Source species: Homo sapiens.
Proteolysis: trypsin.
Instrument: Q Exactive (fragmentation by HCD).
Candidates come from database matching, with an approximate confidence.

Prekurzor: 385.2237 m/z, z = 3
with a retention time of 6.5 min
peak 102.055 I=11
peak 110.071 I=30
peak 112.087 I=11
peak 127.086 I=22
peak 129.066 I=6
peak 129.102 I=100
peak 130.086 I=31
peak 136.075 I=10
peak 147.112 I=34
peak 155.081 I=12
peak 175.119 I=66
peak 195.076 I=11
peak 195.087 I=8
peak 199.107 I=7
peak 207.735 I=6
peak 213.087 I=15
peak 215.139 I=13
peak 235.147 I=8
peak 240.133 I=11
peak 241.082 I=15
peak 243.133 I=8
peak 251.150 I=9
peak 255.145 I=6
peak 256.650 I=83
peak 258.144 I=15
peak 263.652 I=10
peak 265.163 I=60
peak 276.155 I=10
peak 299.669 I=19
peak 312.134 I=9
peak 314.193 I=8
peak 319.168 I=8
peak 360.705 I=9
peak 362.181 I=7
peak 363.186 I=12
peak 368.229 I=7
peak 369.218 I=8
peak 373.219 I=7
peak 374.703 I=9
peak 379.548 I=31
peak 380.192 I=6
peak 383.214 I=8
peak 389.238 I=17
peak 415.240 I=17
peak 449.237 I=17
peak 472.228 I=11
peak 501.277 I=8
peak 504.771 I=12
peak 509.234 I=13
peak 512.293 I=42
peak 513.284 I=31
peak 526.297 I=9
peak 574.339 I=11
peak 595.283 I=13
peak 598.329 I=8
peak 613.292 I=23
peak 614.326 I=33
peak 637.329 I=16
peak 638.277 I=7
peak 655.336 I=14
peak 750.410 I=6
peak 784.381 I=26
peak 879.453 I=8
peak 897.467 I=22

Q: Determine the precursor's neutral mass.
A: It comes to 1152.649 Da, via (m/z − 1.00728) × 3.

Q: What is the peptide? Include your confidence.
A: KKLEEHLEK
ID confidence: confident, 99%

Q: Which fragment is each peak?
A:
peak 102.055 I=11 immonium E
peak 110.071 I=30 immonium H
peak 112.087 I=11 none
peak 127.086 I=22 none
peak 129.066 I=6 none
peak 129.102 I=100 b2 2+
peak 130.086 I=31 y1-NH3
peak 136.075 I=10 none
peak 147.112 I=34 y1
peak 155.081 I=12 none
peak 175.119 I=66 none
peak 195.076 I=11 none
peak 195.087 I=8 none
peak 199.107 I=7 none
peak 207.735 I=6 none
peak 213.087 I=15 none
peak 215.139 I=13 LE-CO internal
peak 235.147 I=8 none
peak 240.133 I=11 none
peak 241.082 I=15 none
peak 243.133 I=8 LE internal
peak 251.150 I=9 HL internal
peak 255.145 I=6 none
peak 256.650 I=83 none
peak 258.144 I=15 y2-H2O
peak 263.652 I=10 y4 2+
peak 265.163 I=60 none
peak 276.155 I=10 y2
peak 299.669 I=19 none
peak 312.134 I=9 none
peak 314.193 I=8 none
peak 319.168 I=8 y5-H2O 2+
peak 360.705 I=9 none
peak 362.181 I=7 EHL-H2O internal
peak 363.186 I=12 none
peak 368.229 I=7 none
peak 369.218 I=8 none
peak 373.219 I=7 none
peak 374.703 I=9 b6-NH3 2+
peak 379.548 I=31 precursor-NH3 3+
peak 380.192 I=6 EHL internal
peak 383.214 I=8 b6 2+
peak 389.238 I=17 y3
peak 415.240 I=17 none
peak 449.237 I=17 y7 2+
peak 472.228 I=11 none
peak 501.277 I=8 none
peak 504.771 I=12 y8-NH3 2+
peak 509.234 I=13 LEEH internal
peak 512.293 I=42 none
peak 513.284 I=31 y8 2+
peak 526.297 I=9 y4
peak 574.339 I=11 none
peak 595.283 I=13 none
peak 598.329 I=8 none
peak 613.292 I=23 none
peak 614.326 I=33 none
peak 637.329 I=16 y5-H2O
peak 638.277 I=7 none
peak 655.336 I=14 y5
peak 750.410 I=6 none
peak 784.381 I=26 y6
peak 879.453 I=8 y7-H2O
peak 897.467 I=22 y7